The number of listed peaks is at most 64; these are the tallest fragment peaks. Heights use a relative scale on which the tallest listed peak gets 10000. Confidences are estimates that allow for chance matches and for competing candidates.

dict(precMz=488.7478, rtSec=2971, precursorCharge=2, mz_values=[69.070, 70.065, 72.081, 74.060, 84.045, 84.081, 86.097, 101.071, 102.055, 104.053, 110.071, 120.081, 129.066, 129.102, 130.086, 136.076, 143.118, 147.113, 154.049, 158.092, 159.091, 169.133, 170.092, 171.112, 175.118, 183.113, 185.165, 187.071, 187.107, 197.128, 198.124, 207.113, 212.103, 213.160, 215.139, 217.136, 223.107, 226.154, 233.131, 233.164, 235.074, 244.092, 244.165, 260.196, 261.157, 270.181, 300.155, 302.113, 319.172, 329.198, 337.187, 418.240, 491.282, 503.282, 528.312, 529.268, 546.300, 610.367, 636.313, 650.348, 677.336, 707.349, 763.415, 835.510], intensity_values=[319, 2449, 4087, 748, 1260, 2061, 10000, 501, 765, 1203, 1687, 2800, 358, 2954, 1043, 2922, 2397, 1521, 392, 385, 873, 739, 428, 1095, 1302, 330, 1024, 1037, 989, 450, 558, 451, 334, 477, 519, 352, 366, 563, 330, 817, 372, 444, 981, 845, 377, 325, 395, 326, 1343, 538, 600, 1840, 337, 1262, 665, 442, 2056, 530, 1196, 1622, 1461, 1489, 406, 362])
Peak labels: 175.118 is y1, 319.172 is y3, 418.240 is y4, 546.300 is y5, 677.336 is y6, 187.071 is b2, 300.155 is b3, 158.092 is y1-NH3, 529.268 is y5-NH3, 102.055 is a1, 72.081 is immonium V, 84.045 is immonium E-H2O, 86.097 is immonium L/I, 101.071 is immonium Q, 104.053 is immonium M
Interpretation: EGLMQVSGR - 0.99
Modified residues: none
Calculated monoisotopic mass: 975.4808 Da
Precursor mass error: +0.3 ppm
Matched intensity: 38%
Bonds covered: 6 of 8
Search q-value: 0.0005
From protein: Disco-interacting protein 2 homolog B,Disco-interacting protein 2 homolog C,Disco-interacting protein 2 homolog A,Disco-interacting protein 2,Disco-interacting protein 2 homolog B-A (MEDL_26089, A0A8S3RZ38)
Species: Mytilus edulis
Measured neutral mass: 975.481 Da

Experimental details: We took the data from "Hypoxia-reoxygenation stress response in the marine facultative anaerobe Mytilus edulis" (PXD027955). Organism: Mytilus edulis. Peptides were generated by digestion with trypsin. Tandem mass spectra were obtained on Q Exactive.